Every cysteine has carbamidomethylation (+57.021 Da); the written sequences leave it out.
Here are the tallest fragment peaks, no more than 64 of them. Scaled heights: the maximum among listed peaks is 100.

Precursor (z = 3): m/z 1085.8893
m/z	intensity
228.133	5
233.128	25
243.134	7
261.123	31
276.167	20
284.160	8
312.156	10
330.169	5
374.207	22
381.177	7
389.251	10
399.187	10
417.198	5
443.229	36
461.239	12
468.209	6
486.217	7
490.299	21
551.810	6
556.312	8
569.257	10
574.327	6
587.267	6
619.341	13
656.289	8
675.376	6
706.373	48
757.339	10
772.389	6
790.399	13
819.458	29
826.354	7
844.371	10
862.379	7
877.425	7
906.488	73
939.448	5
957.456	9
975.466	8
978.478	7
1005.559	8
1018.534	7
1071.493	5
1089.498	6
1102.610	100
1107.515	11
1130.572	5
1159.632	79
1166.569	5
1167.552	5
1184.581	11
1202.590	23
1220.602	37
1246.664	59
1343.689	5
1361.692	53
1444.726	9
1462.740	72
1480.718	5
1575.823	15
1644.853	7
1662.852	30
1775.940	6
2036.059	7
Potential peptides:
- ELSSSTSTSINLPYLSLTDSGPVSLSETLTR (0.50)
- ELSSSTSTSINLPYLSLTDSGPVSLSETITR (0.50)
Precursor neutral mass: 3254.646 Da
Marked peaks (first sequence): 228.133 [int. IN], 233.128 [int. PY-28], 243.134 [b2], 261.123 [int. PY], 276.167 [y2], 284.160 [int. PVS], 312.156 [b3-18], 330.169 [b3], 374.207 [int. LPY], 389.251 [y3], 399.187 [b4-18], 417.198 [b4], 461.239 [int. PYLS], 486.217 [b5-18], 490.299 [y4], 551.810 [y10(2+)], 574.327 [int. PYLSL], 587.267 [b6-18], 619.341 [y5], 675.376 [int. PYLSLT], 706.373 [y6], 819.458 [y7], 862.379 [b9-18], 906.488 [y8], 975.466 [b10-18], 1005.559 [y9], 1018.534 [y19(2+)], 1089.498 [b11-18], 1102.610 [y10], 1107.515 [b11], 1159.632 [y11], 1202.590 [b12-18], 1220.602 [b12], 1246.664 [y12], 1343.689 [y13-18], 1361.692 [y13], 1444.726 [y14-18], 1462.740 [y14], 1480.718 [b14], 1575.823 [y15], 1644.853 [y16-18], 1662.852 [y16], 1775.940 [y17], 2036.059 [y19]

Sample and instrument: The sample material stems from Microbacterium sp. Recorded for this sample: strain: HG3. The peptides come from proteins digested with trypsin. The instrument in this experiment was Q Exactive HF.